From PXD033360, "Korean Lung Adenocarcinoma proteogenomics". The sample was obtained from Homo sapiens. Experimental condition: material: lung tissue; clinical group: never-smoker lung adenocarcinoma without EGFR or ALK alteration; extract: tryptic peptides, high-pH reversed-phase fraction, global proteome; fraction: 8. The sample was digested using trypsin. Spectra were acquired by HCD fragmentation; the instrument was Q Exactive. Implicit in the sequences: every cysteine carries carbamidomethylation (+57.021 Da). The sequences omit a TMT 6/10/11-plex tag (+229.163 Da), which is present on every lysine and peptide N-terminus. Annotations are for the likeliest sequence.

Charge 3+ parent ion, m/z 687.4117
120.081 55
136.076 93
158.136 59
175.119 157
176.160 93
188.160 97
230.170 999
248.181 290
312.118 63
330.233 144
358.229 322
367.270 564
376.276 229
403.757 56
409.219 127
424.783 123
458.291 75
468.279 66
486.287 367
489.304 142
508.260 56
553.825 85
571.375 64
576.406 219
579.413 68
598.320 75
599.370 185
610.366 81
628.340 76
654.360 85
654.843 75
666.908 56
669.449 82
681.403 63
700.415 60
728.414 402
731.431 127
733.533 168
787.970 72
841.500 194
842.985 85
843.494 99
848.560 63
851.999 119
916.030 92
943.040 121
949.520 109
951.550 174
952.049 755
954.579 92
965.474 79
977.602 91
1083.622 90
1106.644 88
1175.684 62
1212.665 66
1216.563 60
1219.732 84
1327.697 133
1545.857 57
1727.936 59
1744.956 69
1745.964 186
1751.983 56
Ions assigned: 230.170 is cleaved tag | 367.270 is y2(2+) | 728.414 is b4 | 486.287 is b2 | 358.229 is b1 | 376.276 is y1 | 841.500 is b5 | 599.370 is b3 | 733.533 is y2 | 330.233 is a1 | 489.304 is y4(2+) | 1327.697 is b9 | 731.431 is y8(2+) | 424.783 is y3(2+) | 851.999 is y10(2+) | 843.494 is y10-17(2+) | 954.579 is b6 | 977.602 is y4 | 1083.622 is b7 | 1106.644 is y5 | 553.825 is y5(2+) | 842.985 is b10(2+) | 1219.732 is y6 | 610.366 is y6(2+) | 458.291 is a2 | 787.970 is y9(2+) | 468.279 is b2-18 | 1212.665 is b8 | 571.375 is a3 | 848.560 is y3 | 681.403 is p-18(3+) | 700.415 is a4 | 666.908 is y7(2+)
Ranked matches:
- QQLELLEEDKK, 0.99
PTMs: only the fixed ones | Chemical formula: C83[13C]12H161N18[15N]3O28 | Calculated mass: 2059.2134 Da | Error: -0.0 ppm | Explained intensity: 60% | Measured neutral mass: 2059.213 Da | Stretches of unproven order: none